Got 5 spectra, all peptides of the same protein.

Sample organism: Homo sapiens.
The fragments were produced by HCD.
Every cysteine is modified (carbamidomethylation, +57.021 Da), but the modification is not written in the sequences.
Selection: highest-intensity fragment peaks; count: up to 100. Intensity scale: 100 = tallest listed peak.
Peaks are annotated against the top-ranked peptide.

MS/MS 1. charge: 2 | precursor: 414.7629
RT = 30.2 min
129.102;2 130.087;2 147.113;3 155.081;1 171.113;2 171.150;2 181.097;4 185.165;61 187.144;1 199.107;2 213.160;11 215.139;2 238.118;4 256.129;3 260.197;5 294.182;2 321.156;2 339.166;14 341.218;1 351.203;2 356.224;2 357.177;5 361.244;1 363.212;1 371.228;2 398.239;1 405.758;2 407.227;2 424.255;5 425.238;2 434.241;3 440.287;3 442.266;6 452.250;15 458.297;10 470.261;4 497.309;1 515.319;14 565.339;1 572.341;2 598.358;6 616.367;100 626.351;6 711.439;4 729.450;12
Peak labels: 147.113 is y(1) +K; 260.197 is y(2) +I; 361.244 is y(3) +T; 458.297 is y(4) +P; 515.319 is y(5) +G; 616.367 is y(6) +T; 729.450 is y(7) +I; 213.160 is b(2) +VI; 371.228 is b(4) +TG; 129.102 is y(1)-H2O; 130.087 is y(1)-NH3; 440.287 is y(4)-H2O; 497.309 is y(5)-H2O; 598.358 is y(6)-H2O; 711.439 is y(7)-H2O; 356.224 is y(7)-H2O^2; 185.165 is a(2); 405.758 is precursor-H2O^2; 155.081 is int. GP; 171.113 is int. PT-CO; 181.097 is int. PT-H2O; 187.144 is int. IT-CO; 199.107 is int. PT; 215.139 is int. IT; 238.118 is int. TGP-H2O; 256.129 is int. TGP; 357.177 is int. TGPT
Proposed peptides:
  VITGPTIK [99%]

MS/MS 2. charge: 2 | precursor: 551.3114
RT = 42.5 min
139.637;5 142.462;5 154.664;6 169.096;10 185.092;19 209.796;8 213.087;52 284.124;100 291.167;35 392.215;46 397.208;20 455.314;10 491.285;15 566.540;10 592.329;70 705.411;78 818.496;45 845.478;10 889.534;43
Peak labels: 291.167 is y(3) +SGK; 392.215 is y(4) +T; 491.285 is y(5) +V; 592.329 is y(6) +T; 705.411 is y(7) +L; 818.496 is y(8) +L; 889.534 is y(9) +A; 213.087 is b(2) +DP; 284.124 is b(3) +A; 397.208 is b(4) +L; 185.092 is a(2); 169.096 is int. PA
Proposed peptides:
  DPALLTVTSGK [99%]

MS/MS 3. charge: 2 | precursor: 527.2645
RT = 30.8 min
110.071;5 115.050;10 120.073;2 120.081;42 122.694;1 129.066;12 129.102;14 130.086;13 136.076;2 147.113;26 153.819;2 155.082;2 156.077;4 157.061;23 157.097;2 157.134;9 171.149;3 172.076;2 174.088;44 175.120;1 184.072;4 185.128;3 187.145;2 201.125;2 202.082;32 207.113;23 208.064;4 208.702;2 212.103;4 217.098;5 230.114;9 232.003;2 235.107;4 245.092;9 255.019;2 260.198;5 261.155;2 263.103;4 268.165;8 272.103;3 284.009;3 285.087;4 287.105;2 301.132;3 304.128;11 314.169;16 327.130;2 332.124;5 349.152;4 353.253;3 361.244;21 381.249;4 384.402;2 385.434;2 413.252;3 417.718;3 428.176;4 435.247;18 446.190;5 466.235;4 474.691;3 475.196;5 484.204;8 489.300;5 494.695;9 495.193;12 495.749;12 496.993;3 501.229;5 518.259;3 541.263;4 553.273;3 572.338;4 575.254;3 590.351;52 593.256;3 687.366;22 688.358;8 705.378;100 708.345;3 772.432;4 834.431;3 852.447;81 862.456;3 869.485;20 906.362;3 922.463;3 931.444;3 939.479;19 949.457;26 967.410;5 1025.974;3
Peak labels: 147.113 is y(1) +K; 260.198 is y(2) +L; 361.244 is y(3) +T; 489.300 is y(4) +Q; 590.351 is y(5) +T; 705.378 is y(6) +D; 852.447 is y(7) +F; 939.479 is y(8) +S; 202.082 is b(2) +NS; 349.152 is b(3) +F; 129.102 is y(1)-H2O; 130.086 is y(1)-NH3; 572.338 is y(5)-H2O; 687.366 is y(6)-H2O; 688.358 is y(6)-NH3; 834.431 is y(7)-H2O; 417.718 is y(7)-H2O^2; 184.072 is b(2)-H2O; 332.124 is b(3)-NH3; 174.088 is a(2); 518.259 is precursor-H2O^2; 207.113 is int. SF-CO; 212.103 is int. TQ-H2O; 217.098 is int. SF-H2O; 230.114 is int. TQ; 235.107 is int. SF; 263.103 is int. FD; 446.190 is int. DTQT; 120.081 is Imm-F
Proposed peptides:
  NSFDTQTLK [99%]

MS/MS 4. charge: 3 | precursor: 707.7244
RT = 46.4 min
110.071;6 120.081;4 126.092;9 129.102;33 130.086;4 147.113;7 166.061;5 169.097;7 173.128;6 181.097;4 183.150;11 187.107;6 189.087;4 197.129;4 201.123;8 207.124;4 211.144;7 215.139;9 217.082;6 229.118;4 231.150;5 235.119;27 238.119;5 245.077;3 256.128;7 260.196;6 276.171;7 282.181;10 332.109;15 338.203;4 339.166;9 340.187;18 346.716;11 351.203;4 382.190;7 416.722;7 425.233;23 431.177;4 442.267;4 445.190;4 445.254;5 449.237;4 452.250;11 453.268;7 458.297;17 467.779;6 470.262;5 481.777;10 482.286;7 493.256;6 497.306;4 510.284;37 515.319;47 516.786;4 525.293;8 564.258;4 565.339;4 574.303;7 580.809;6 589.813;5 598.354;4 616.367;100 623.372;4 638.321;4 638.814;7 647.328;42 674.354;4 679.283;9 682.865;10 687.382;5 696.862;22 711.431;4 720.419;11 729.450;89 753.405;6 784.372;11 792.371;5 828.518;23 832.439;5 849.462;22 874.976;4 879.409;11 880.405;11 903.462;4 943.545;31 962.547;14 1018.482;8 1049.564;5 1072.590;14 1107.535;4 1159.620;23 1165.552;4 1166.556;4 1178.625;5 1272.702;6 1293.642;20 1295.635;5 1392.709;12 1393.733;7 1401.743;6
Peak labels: 147.113 is y(1) +K; 260.196 is y(2) +I; 458.297 is y(4) +PT; 515.319 is y(5) +G; 616.367 is y(6) +T; 729.450 is y(7) +I; 828.518 is y(8) +V; 943.545 is y(9) +D; 1072.590 is y(10) +E; 1159.620 is y(11) +S; 1272.702 is y(12) +I; 1401.743 is y(13) +E; 874.976 is y(16)^2 +HPI; 276.171 is b(2) +KF; 510.284 is b(4) +PH; 720.419 is b(6) +PI; 849.462 is b(7) +E; 425.233 is b(7)^2; 962.547 is b(8) +I; 481.777 is b(8)^2; 525.293 is b(9)^2 +S; 1178.625 is b(10) +E; 589.813 is b(10)^2; 1293.642 is b(11) +D; 647.328 is b(11)^2; 1392.709 is b(12) +V; 696.862 is b(12)^2; 753.405 is b(13)^2 +I; 832.439 is b(15)^2 +TG; 129.102 is y(1)-H2O; 130.086 is y(1)-NH3; 497.306 is y(5)-H2O; 598.354 is y(6)-H2O; 493.256 is b(4)-NH3; 416.722 is b(7)-NH3^2; 580.809 is b(10)-H2O^2; 638.321 is b(11)-H2O^2; 638.814 is b(11)-NH3^2; 482.286 is a(4); 173.128 is int. IS-CO; 183.150 is int. PI-CO; 189.087 is int. SE-CO; 197.129 is int. IT-H2O; 201.123 is int. IS; 207.124 is int. PH-CO; 211.144 is int. PI; 215.139 is int. IT; 217.082 is int. SE; 235.119 is int. PH; 238.119 is int. TGP-H2O; 245.077 is int. ED; 256.128 is int. TGP; 332.109 is int. SED; 340.187 is int. PIE; 382.190 is int. FPH; 431.177 is int. SEDV; 445.190 is int. ISED; 445.254 is int. PHPI; 453.268 is int. PIEI; 687.382 is int. PHPIEI; 110.071 is Imm-H; 120.081 is Imm-F
Proposed peptides:
  KFPHPIEISEDVITGPTIK [99%]

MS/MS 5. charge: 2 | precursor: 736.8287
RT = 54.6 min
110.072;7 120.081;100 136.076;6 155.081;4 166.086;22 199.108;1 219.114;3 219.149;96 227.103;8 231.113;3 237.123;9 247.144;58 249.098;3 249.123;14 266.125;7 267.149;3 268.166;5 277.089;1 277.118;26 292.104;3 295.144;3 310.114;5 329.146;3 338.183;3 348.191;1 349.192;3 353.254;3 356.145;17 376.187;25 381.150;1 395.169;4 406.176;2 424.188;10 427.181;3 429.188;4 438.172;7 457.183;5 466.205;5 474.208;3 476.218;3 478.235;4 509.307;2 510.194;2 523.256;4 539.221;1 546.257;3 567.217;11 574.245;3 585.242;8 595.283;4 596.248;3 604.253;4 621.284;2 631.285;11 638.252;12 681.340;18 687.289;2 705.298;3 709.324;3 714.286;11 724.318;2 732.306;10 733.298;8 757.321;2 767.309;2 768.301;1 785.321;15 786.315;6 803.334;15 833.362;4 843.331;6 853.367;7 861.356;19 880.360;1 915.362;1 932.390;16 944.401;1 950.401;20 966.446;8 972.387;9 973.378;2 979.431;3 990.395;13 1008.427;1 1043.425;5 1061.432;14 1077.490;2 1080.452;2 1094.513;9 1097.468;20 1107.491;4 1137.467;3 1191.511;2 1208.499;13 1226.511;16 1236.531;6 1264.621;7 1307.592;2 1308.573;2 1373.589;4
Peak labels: 166.086 is y(1) +F; 237.123 is y(2) +A; 631.285 is y(5) +HQE; 803.334 is y(7) +GD; 950.401 is y(8) +F; 1097.468 is y(9) +F; 1226.511 is y(10) +E; 1373.589 is y(11) +F; 687.289 is y(11)^2; 247.144 is b(2) +VF; 376.187 is b(3) +E; 523.256 is b(4) +F; 979.431 is b(8); 1107.491 is b(9) +Q; 1236.531 is b(10) +E; 219.114 is y(2)-H2O; 476.218 is y(4)-H2O; 785.321 is y(7)-H2O; 932.390 is y(8)-H2O; 1080.452 is y(9)-NH3; 1208.499 is y(10)-H2O; 219.149 is a(2); 348.191 is a(3); 249.123 is int. FE-CO; 266.125 is int. HQ; 267.149 is int. FF-CO; 277.118 is int. FE; 295.144 is int. FF; 310.114 is int. GDH; 329.146 is int. QEA; 381.150 is int. DHQ; 395.169 is int. HQE; 406.176 is int. FEF-H2O; 424.188 is int. FEF; 438.172 is int. GDHQ; 457.183 is int. FGDH; 466.205 is int. HQEA; 510.194 is int. DHQE; 110.072 is Imm-H; 120.081 is Imm-F
Proposed peptides:
  VFEFFGDHQEAF [99%]

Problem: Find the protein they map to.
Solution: Natural cytotoxicity triggering receptor 3 ligand 1 (NCR3LG1, Q68D85).

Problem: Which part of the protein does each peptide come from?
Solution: VFEFFGDHQEAF (78-89), KFPHPIEISEDVITGPTIK (183-201), VITGPTIK (194-201), NSFDTQTLK (306-314), DPALLTVTSGK (386-396).

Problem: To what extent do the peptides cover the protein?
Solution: 51 of its 454 residues (11%).